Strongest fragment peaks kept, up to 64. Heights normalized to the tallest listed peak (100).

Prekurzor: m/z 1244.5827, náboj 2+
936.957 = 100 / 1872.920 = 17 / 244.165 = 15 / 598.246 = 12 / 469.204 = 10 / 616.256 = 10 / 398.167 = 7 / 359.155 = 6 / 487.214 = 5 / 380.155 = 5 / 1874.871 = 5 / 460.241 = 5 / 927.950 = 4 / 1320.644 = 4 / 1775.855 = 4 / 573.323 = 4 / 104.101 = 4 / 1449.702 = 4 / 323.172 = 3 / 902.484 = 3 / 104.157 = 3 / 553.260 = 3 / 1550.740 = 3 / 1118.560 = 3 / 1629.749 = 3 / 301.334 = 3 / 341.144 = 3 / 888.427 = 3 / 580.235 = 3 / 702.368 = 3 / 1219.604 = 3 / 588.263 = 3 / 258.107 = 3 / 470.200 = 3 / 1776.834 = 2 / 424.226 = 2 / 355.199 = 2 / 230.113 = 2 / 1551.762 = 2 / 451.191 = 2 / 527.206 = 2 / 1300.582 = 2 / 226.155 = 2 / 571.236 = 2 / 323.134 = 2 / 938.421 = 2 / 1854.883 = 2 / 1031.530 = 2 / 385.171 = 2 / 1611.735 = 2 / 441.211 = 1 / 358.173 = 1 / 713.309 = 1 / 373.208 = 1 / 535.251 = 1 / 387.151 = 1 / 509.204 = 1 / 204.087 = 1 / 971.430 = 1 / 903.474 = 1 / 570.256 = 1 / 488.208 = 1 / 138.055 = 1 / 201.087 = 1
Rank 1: EGATGAEPPQTETTSESLELSEPK (prob. 0.99)
Mods: none
Chemical formula: C103H166N26O45
Intensity explained: 80%
Backbone bonds with an ion: 17 of 23
Organism: Mus musculus
Observed mass: 2487.151 Da
Residues whose order the peaks leave open: E1-A3, G5-A6, P9-Q10, S17-L18, P23-K24
Ion assignments: 244.165 -> y2, 373.208 -> y3, 460.241 -> y4, 573.323 -> y5, 702.368 -> y6, 902.484 -> y8, 1031.530 -> y9, 1118.560 -> y10, 1219.604 -> y11, 1320.644 -> y12, 1449.702 -> y13, 1550.740 -> y14, 1775.855 -> y16, 888.427 -> y16++, 1872.920 -> y17, 936.957 -> y17++, 258.107 -> b3, 359.155 -> b4, 487.214 -> b6, 616.256 -> b7, 713.309 -> b8, 938.421 -> b10, 226.155 -> y2-H2O, 355.199 -> y3-H2O, 1854.883 -> y17-H2O, 927.950 -> y17-H2O++, 341.144 -> b4-H2O, 398.167 -> b5-H2O, 469.204 -> b6-H2O, 598.246 -> b7-H2O, 230.113 -> a3, 588.263 -> a7, 201.087 -> AE internal, 323.172 -> PPQ internal, 553.260 -> PPQTE internal

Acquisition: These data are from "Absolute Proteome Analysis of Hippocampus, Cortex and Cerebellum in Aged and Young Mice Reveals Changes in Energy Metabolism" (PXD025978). Origin (species): Mus musculus. The sample: strain: C57BL/10J; extract: SDS lysate, MED FASP LysC and trypsin digest. Cleavage enzyme: trypsin. Instrument: Q Exactive HF (fragmentation by HCD).